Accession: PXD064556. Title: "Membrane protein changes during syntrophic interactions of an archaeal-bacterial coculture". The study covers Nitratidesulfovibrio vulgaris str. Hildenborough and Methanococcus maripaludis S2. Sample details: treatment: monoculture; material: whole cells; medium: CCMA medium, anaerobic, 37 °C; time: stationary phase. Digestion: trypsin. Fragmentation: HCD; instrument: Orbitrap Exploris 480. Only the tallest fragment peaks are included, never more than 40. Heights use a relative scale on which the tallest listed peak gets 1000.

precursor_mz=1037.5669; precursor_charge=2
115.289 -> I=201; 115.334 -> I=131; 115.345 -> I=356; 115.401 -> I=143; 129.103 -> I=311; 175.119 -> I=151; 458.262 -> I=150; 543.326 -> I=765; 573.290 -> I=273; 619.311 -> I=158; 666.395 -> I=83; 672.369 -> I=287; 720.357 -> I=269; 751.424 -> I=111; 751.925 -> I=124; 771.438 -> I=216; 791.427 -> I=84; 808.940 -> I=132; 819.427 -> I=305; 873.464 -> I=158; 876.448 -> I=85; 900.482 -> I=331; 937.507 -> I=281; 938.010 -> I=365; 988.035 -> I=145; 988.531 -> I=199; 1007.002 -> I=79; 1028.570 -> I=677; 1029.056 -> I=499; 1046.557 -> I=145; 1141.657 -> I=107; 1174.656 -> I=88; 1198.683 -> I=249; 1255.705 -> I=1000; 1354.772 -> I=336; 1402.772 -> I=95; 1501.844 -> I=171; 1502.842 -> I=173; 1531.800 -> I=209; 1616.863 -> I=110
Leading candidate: VTKEDFVGGLKEVEPSALR
Chance of being right: 0.99
Other candidates: none found
Mods: none
Formula: C92H152N24O30
Monoisotopic mass: 2073.1106 Da
Mass error: +4.2 ppm
Backbone bonds with an ion: 15 of 18
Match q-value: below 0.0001
Protein: CDC48 cell division cycle protein family member (MMP0176, Q6M0U2)
Position in protein: 477-495
Neutral mass: 2073.119 Da
Stretches of unproven order: P15-L18
Matched peaks: y1 at 175.119; y5 at 543.326; y6 at 672.369; y7 at 771.438; y8 at 900.482; y9 at 1028.570; y10 at 1141.657; y11 at 1198.683; y12 at 1255.705; y13 at 1354.772; y14 at 1501.844; y14 2+ at 751.424; y15 at 1616.863; y15 2+ at 808.940; y16 2+ at 873.464; y17 2+ at 937.507; y18 2+ at 988.035; b4 at 458.262; b5 at 573.290; b6 at 720.357; b7 at 819.427; b8 at 876.448; b10 at 1046.557; b11 at 1174.656; b13 at 1402.772; b14 at 1531.800; a7 at 791.427; prec-NH3 2+ at 1029.056; y14 2+ isotope at 751.925; y17 2+ isotope at 938.010; y18 2+ isotope at 988.531; y14 isotope at 1502.842